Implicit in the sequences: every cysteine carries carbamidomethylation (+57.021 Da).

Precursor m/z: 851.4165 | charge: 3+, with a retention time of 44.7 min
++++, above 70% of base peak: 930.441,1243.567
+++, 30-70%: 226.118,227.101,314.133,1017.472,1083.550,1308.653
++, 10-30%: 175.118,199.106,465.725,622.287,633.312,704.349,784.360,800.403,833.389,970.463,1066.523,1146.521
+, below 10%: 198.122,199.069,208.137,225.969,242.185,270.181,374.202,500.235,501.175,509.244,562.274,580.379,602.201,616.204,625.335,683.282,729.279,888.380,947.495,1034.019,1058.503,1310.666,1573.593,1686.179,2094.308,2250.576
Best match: LKLPNCEDLPQPESPEAANCIR selected as M+1
Estimated confidence: 90%
Theoretical neutral mass: 2550.2207 Da
Backbone bonds with an ion: 12 of 21
Protein match: Inactive tyrosine-protein kinase transmembrane receptor ROR1 (ROR1, Q01973)
Protein positions: 277-298
Taxon: Homo sapiens
Neutral mass: 2551.228 Da (M+1 peak)
Residues the ladder does not order: L1-K2, L3-D8, P10-Q11, N19-I21
Identified fragments: {"175.12": "y(1)", "562.27": "y(4)", "633.31": "y(5)", "704.35": "y(6)", "833.39": "y(7)", "930.44": "y(8)", "465.73": "y(8)++", "1017.47": "y(9)", "509.24": "y(9)++", "1146.52": "y(10)", "1243.57": "y(11)", "622.29": "y(11)++", "242.19": "b(2)", "970.46": "b(8)", "1083.55": "b(9)", "1308.65": "b(11)", "500.24": "y(9)-H2O++", "1066.52": "b(9)-NH3", "198.12": "int(PQ-CO)", "199.11": "int(PE-CO)", "226.12": "int(PQ)", "227.10": "int(PE)", "314.13": "int(PES)", "501.18": "int(PNCE)", "616.20": "int(PNCED)"}

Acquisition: Material from Homo sapiens was analysed. Proteins were digested with trypsin. Fragmentation = HCD.